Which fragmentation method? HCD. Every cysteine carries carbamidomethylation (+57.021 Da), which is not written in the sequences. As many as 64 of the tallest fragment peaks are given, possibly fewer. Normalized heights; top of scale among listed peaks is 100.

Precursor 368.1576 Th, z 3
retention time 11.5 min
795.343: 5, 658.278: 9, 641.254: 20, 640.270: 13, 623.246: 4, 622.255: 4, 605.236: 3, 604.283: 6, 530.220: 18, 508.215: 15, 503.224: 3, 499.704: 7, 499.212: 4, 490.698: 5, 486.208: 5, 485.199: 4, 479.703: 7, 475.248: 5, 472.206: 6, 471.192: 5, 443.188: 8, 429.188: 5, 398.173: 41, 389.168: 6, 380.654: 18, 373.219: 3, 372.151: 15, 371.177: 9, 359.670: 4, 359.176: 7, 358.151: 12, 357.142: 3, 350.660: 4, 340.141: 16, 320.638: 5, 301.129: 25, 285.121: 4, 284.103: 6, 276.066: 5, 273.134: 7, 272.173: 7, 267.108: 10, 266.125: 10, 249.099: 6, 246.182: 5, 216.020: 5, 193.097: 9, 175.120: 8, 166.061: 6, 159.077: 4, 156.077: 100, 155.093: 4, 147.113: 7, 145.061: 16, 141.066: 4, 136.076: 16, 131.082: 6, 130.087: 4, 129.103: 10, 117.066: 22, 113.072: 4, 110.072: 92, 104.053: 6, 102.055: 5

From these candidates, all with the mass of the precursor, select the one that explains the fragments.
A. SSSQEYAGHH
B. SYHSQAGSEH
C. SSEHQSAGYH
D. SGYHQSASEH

D
The b and y ions that match come to 2 for A, 5 for B, 3 for C and 11 for D.

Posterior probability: 99%
Fragment annotation:
imm. E 102.06
imm. H 110.07
a2 117.07
internal SA-CO 131.08
imm. Y 136.08
internal SA-H2O 141.07
b2 145.06
y1 156.08
internal SA 159.08
internal HQ 266.13
y2-H2O 267.11
internal YH-CO 273.13
y2 285.12
internal YH 301.13
y6-H2O 2+ 320.64
internal GYH 358.15
y3 372.15
y7-H2O 2+ 389.17
y7 2+ 398.17
internal YHQ 429.19
y4 443.19
y8-NH3 2+ 471.19
y8 2+ 479.70
internal GYHQ 486.21
y9-H2O 2+ 499.21
y9-NH3 2+ 499.70
y9 2+ 508.22
y5 530.22
y6-H2O 640.27
y6-NH3 641.25
y6 658.28
y7 795.34